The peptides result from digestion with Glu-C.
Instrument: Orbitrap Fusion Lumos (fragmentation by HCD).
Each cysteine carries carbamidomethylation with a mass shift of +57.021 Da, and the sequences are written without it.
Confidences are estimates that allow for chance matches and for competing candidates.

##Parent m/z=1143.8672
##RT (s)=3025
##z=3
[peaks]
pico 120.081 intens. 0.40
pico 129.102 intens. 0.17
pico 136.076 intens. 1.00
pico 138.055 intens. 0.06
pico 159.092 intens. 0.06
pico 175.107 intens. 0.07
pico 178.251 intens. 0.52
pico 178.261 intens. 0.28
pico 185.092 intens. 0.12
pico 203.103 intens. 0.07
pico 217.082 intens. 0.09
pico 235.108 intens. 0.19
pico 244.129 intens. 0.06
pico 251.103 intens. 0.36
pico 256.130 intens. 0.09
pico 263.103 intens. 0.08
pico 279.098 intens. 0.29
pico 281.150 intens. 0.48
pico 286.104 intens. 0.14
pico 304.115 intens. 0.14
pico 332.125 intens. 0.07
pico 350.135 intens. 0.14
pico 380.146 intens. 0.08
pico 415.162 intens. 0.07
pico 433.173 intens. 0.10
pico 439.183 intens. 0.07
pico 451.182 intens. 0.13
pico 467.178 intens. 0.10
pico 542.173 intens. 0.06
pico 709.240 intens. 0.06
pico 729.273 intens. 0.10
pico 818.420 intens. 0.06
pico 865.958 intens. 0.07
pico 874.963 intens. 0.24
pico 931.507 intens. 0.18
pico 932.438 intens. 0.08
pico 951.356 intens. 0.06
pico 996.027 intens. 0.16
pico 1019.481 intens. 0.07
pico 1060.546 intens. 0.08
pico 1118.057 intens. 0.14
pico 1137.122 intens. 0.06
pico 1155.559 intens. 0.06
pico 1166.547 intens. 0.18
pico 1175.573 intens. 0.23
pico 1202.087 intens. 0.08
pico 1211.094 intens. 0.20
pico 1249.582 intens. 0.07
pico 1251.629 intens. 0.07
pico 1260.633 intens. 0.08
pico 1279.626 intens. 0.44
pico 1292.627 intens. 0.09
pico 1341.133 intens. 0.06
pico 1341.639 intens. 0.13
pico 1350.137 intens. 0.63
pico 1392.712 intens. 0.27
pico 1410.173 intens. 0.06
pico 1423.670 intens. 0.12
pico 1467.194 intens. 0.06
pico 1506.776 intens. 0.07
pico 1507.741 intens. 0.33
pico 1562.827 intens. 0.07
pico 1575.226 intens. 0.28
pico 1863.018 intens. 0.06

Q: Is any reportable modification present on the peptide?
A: No, there is none to report.

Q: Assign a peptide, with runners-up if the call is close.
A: TTAGEQSTRSFILDKIIEEDDAYDFSTDYV (99%)

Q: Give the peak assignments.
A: 136.076 is immonium Y | 1350.137 is b_24^2 | 281.150 is y_2 | 1279.626 is b_12 | 120.081 is immonium F | 251.103 is internal-YD-CO | 1507.741 is b_14 | 279.098 is internal-YD | 1575.226 is b_28^2 | 1392.712 is b_13 | 874.963 is b_16^2 | 1175.573 is b_21^2 | 1211.094 is b_22^2 | 235.108 is internal-SF | 931.507 is b_17^2 | 1166.547 is b_11 | 996.027 is b_18^2 | 350.135 is internal-DAY | 1118.057 is b_20^2 | 286.104 is internal-STD-H2O | 304.115 is internal-STD | 1341.639 is b_24-NH3^2 | 451.182 is internal-DFST | 1423.670 is b_25^2 | 185.092 is b_2-H2O | 467.178 is internal-STDY | 1292.627 is b_23^2 | 217.082 is internal-TD | 256.130 is b_3-H2O | 1202.087 is b_22-H2O^2 | 263.103 is internal-DF | 1060.546 is b_19^2 | 932.438 is b_9 | 380.146 is internal-TDY | 175.107 is a_2 | 865.958 is b_16-H2O^2 | 1249.582 is y_21^2 | 203.103 is b_2 | 1251.629 is a_12 | 1019.481 is b_10 | 818.420 is b_15^2 | 1341.133 is b_24-H2O^2 | 244.129 is internal-DK | 1467.194 is b_26^2

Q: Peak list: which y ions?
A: y2 and y21.

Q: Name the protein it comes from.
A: Guanine nucleotide-binding protein-like 3 (GNL3, Q9BVP2), residues 520 to 549.

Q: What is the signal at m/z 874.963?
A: m/z 874.963: b_16^2, the first 16 residues (TTAGEQSTRSFILDKI), charge 2+.

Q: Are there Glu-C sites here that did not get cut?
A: 3, located after E5, E18 and E19.